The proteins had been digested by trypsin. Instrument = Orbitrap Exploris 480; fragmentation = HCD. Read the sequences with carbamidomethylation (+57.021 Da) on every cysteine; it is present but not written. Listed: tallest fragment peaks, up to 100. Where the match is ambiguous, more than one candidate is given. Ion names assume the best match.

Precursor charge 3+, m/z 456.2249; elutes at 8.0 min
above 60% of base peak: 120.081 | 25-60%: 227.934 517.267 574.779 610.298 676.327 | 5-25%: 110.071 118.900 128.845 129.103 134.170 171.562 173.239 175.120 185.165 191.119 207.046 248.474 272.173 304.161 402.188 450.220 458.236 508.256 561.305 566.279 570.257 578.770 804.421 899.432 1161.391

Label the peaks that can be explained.
175.120: y1 +R
304.161: y2 +Q(deam)
561.305: y4 +KE
676.327: y5 +D
804.421: y6 +K
517.267: y8^2+ +TQ
574.779: y9^2+ +D
610.298: y10^2+ +A
458.236: y7-NH3^2+
508.256: y8-H2O^2+
191.119: a2
450.220: precursor-H2O^3+
120.081: imm F

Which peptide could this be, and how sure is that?
FADTQKDKEQ(deam)R (confidence 99%)